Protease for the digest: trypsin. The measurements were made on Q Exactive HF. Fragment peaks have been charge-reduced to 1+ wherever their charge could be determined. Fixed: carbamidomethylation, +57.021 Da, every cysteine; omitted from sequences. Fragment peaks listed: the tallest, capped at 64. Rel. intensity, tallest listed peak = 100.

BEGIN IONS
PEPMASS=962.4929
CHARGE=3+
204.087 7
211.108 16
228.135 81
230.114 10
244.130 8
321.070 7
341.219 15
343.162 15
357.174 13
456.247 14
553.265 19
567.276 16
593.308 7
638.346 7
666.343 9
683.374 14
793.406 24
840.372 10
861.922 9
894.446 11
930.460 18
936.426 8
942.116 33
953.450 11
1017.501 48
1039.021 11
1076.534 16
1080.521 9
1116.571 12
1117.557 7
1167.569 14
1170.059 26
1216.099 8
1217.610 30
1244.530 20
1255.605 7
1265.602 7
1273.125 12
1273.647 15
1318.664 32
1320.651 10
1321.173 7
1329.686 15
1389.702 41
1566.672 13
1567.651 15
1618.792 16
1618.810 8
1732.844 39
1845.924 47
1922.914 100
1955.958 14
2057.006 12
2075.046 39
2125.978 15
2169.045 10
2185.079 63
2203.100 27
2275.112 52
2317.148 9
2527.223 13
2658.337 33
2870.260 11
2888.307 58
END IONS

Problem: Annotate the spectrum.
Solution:
  793.406 y6
  930.460 y7
  1017.501 y8
  1116.571 y9
  1217.610 y10
  1318.664 y11
  1389.702 y12
  1618.810 y14
  1732.844 y15
  1845.924 y16
  2075.046 y18
  2203.100 y19
  1273.125 y22(2+)
  2658.337 y23
  1329.686 y23(2+)
  228.135 b2
  341.219 b3
  456.247 b4
  683.374 b6
  2057.006 y18-H2O
  2185.079 y19-H2O
  2527.223 y22-H2O
  1320.651 y23-H2O(2+)
  1321.173 y23-NH3(2+)
  211.108 b2-NH3
  553.265 b5-NH3
  666.343 b6-NH3
  230.114 int. QT
  343.162 int. IDN

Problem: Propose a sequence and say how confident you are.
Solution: VQIDNLQTQLNTQATTVSHFEELQK
Certainty: 0.99

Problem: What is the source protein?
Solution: Kinectin 1 (ktn1, E7F049), residues 643 to 667.

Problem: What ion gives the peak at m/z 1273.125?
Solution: m/z 1273.125 is labelled y22(2+), which refers to the last 22 residues (DNLQTQLNTQATTVSHFEELQK), charge 2+.